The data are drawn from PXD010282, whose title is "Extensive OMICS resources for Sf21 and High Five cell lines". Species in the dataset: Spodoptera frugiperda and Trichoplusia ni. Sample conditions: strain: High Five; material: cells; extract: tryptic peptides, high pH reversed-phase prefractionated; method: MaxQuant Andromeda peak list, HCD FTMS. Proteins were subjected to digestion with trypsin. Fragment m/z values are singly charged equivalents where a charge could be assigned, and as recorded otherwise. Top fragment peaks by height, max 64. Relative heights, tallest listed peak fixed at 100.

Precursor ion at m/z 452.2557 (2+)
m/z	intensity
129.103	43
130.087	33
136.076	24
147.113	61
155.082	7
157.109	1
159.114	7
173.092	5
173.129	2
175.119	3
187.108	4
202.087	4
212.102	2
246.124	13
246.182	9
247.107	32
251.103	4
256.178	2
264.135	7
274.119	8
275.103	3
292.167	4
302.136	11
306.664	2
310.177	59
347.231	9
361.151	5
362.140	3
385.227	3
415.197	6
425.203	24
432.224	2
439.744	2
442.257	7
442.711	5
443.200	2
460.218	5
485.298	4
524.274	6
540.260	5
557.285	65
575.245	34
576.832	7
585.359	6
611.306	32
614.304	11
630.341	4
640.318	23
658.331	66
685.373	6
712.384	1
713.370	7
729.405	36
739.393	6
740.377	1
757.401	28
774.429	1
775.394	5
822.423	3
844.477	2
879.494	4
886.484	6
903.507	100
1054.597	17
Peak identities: 129.10 -> y1-18 | 130.09 -> y1-17 | 147.11 -> y1 | 246.18 -> y2 | 256.18 -> b2 | 347.23 -> y3 | 442.26 -> b3 | 540.26 -> b4-17 | 557.29 -> b4 | 630.34 -> a5 | 640.32 -> b5-18 | 658.33 -> b5 | 729.41 -> a6 | 739.39 -> b6-18 | 740.38 -> b6-17 | 757.40 -> b6 | 903.51 -> parent
Ranked matches:
1) RVWDTVK: 95%
Mods: none; Theoretical neutral mass: 902.4974 Da; Error: -0.6 ppm; Matched intensity: 55%; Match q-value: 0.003; Measured neutral mass: 902.497 Da; Order not shown by the fragments: R1-V2